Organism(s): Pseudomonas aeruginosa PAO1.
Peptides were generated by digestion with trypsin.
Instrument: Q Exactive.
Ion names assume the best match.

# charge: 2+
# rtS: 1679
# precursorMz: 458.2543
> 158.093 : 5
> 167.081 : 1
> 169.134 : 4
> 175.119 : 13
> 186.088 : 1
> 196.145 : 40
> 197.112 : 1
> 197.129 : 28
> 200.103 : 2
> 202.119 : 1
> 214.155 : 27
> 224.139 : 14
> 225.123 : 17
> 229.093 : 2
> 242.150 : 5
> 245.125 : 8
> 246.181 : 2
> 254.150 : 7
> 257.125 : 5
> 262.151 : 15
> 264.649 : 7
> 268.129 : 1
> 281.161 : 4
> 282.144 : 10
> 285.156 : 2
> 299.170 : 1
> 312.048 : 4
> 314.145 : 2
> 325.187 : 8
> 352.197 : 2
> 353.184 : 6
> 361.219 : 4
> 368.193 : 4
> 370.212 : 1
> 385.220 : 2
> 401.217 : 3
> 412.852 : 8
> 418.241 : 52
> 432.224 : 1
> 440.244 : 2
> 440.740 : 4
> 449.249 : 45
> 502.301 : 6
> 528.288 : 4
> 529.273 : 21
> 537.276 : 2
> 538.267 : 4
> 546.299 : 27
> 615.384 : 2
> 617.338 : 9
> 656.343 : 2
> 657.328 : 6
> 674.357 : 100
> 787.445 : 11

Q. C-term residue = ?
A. R (arginine).

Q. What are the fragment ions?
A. 175.119 -> y1+ +R, 262.151 -> y2+ +S, 361.219 -> y3+ +V, 418.241 -> y4+ +G, 546.299 -> y5+ +Q, 617.338 -> y6+ +A, 674.357 -> y7+ +G, 787.445 -> y8+ +L, 242.150 -> b2+ +QL, 299.170 -> b3+ +G, 370.212 -> b4+ +A, 158.093 -> y1-NH3+, 245.125 -> y2-NH3+, 401.217 -> y4-NH3+, 528.288 -> y5-H2O+, 529.273 -> y5-NH3+, 264.649 -> y5-H2O++, 656.343 -> y7-H2O+, 657.328 -> y7-NH3+, 385.220 -> y8-H2O++, 224.139 -> b2-H2O+, 225.123 -> b2-NH3+, 281.161 -> b3-H2O+, 282.144 -> b3-NH3+, 352.197 -> b4-H2O+, 353.184 -> b4-NH3+, 537.276 -> b6-H2O+, 538.267 -> b6-NH3+, 214.155 -> a2+, 449.249 -> p-H2O++, 186.088 -> int QG, 200.103 -> int AQ, 257.125 -> int GAQ, 285.156 -> int QGV, 314.145 -> int GAQG

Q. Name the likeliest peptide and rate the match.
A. QLGAQGVSR
Estimated confidence: 99%

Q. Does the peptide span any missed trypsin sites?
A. It has none.

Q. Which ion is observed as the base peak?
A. It is y7+ at m/z 674.357: the last 7 residues (GAQGVSR), charge 1+.

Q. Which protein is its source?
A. Valine--tRNA ligase (valS, Q9HXH0), residues 91 to 99.

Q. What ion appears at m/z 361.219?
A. Assignment for m/z 361.219: y3+, i.e. the last 3 residues (VSR), charge 1+.